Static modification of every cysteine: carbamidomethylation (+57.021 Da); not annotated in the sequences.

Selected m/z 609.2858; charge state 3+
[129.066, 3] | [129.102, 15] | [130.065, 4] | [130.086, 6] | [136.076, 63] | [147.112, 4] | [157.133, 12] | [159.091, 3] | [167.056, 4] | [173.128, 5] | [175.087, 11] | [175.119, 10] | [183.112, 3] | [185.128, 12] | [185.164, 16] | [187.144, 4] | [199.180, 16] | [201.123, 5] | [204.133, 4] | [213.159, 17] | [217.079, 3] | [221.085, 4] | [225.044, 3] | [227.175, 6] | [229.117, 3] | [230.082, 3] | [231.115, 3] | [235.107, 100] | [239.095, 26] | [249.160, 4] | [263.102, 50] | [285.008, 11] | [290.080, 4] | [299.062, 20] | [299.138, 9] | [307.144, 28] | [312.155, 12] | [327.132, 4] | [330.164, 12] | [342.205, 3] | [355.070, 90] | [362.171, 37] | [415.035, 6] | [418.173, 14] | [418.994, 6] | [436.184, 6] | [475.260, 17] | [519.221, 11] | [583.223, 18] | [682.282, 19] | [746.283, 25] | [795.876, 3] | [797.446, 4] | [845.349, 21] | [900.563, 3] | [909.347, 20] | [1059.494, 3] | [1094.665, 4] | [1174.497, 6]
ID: DFVLLDTLYYM(ox)ECK
P(correct): 99%
Other candidates: n/a
Modifications: oxidation on M11; Chemical formula: C83H124N16O26S2; Calculated monoisotopic mass: 1824.8314 Da; Precursor mass error: +2.3 ppm; Bonds covered: 9 of 13; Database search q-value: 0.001; Precursor neutral mass: 1824.836 Da; Stretches of unproven order: D1-F2, L5-L8
Peaks accounted for: 129.102 y(1)-H2O; 130.086 y(1)-NH3; 136.076 imm. Y; 147.112 y(1); 185.164 int(VL-CO); 199.180 int(LL-CO); 201.123 int(LD-CO); 213.159 int(VL); 227.175 int(LL); 229.117 int(LD); 235.107 a(2); 263.102 b(2); 290.080 int(EC); 299.138 int(YY-CO); 307.144 y(2); 312.155 int(LDT-H2O); 327.132 int(YY); 330.164 int(LDT); 362.171 b(3); 418.173 y(3)-H2O; 436.184 y(3); 475.260 b(4); 519.221 y(4)-CH4SO; 583.223 y(4); 682.282 y(5)-CH4SO; 746.283 y(5); 845.349 y(6)-CH4SO; 909.347 y(6)

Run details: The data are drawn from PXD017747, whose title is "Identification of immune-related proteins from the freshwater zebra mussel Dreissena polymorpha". Species of origin: Dreissena polymorpha. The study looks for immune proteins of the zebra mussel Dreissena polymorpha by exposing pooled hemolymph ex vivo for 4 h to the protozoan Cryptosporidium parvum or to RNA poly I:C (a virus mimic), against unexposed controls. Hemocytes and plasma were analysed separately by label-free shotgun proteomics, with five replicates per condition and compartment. Protease for the digest: trypsin. Instrument used: Q Exactive HF.